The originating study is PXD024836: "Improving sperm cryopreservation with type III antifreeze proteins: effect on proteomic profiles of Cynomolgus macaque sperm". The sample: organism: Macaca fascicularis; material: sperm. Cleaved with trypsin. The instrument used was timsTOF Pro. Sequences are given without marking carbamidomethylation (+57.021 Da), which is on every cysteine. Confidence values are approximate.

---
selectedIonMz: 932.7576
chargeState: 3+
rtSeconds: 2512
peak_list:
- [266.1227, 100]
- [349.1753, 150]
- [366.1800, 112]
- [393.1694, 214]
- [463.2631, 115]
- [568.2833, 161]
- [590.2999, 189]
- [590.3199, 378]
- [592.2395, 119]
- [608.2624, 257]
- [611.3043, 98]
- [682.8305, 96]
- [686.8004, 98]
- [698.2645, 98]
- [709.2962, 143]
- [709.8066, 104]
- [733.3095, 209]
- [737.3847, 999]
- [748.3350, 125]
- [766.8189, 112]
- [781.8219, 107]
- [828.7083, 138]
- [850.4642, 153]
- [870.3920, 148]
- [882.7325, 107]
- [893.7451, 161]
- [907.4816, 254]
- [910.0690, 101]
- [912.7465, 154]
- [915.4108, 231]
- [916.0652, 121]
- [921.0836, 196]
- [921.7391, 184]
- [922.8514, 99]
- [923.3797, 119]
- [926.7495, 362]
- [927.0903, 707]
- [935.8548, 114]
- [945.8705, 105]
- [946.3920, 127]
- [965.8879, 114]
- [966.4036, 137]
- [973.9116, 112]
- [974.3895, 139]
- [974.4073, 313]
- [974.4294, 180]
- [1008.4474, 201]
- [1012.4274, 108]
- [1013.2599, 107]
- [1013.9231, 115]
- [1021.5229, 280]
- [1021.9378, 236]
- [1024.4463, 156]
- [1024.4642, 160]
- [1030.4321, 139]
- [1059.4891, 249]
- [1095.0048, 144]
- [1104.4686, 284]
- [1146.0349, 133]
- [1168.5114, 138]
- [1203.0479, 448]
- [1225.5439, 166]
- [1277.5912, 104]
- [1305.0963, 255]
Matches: {"TSGFNTAAVDHEADGSTNNGIFQISSR": "fairly high"}
PTMs: none
Calculated monoisotopic mass: 2795.2747 Da
Precursor error: -8.5 ppm
Explained intensity: 43%
Backbone bonds with an ion: 11 of 26
Termini: one end was not made by the enzyme
Stretches of unproven order: T1-F4, N5-T6, A8-V9, D10-T17, Q23-I24, S25-R27
Matched peaks: 349.1753 y3 | 393.1694 b4 | 568.2833 y10(2+) | 590.3199 y5 | 608.2624 b6 | 733.3095 b8-NH3 | 737.3847 y6 | 850.4642 y7 | 907.4816 y8 | 926.7495 parent-H2O(3+) | 927.0903 parent-NH3(3+) | 973.9116 b20(2+) | 974.4294 y18(2+) | 1021.5229 y9 | 1021.9378 b21-NH3(2+) | 1030.4321 b21(2+) | 1059.4891 y20(2+) | 1095.0048 y21(2+)